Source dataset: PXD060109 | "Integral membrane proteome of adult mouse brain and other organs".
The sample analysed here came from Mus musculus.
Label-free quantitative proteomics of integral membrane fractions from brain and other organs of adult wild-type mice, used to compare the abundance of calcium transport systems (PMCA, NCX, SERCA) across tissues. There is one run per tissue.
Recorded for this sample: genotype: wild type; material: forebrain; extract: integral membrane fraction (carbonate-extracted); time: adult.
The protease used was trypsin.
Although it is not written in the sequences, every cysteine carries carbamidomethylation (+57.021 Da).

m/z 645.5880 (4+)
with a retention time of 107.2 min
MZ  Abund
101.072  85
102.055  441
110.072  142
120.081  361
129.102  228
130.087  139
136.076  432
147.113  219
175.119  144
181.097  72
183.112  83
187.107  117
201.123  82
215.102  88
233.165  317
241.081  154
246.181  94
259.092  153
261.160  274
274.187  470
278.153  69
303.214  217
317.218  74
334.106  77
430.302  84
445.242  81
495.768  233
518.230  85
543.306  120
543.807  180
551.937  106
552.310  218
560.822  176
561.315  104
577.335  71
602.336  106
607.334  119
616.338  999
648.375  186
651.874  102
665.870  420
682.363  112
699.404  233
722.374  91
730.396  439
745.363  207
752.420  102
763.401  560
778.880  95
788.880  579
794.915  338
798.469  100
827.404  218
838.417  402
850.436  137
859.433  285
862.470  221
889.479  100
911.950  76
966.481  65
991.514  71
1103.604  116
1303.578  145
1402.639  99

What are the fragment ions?
147.113: y1 +K | 246.181: y2 +V | 317.218: y3 +A | 430.302: y4 +L | 577.335: y5 +M(ox) | 648.375: y6 +A | 763.401: y7 +D | 862.470: y8 +V | 991.514: y9 +E | 752.420: b6 | 889.479: b7 +H | 445.242: b7++ | 495.768: b8++ +T | 1103.604: b9 +L | 552.310: b9++ | 616.338: b10++ +Q | 665.870: b11++ +V | 730.396: b12++ +E | 794.915: b13++ +E | 859.433: b14++ +E | 966.481: b16++ +VD | 129.102: y1-H2O | 130.087: y1-NH3 | 699.404: y7-CH4SO | 798.469: y8-CH4SO | 175.119: b3-H2O++ | 543.306: b9-H2O++ | 607.334: b10-H2O++ | 850.436: b14-H2O++ | 187.107: int. VD-CO | 215.102: int. VD | 241.081: int. EE-H2O | 259.092: int. EE | 334.106: int. DAM(ox) | 101.072: imm Q | 102.055: imm E | 110.072: imm H

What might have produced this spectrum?
RPIAQWHTLQVEEEVDAM(ox)LAVK
Certainty: 99%

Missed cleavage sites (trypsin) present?
Missed sites: 0.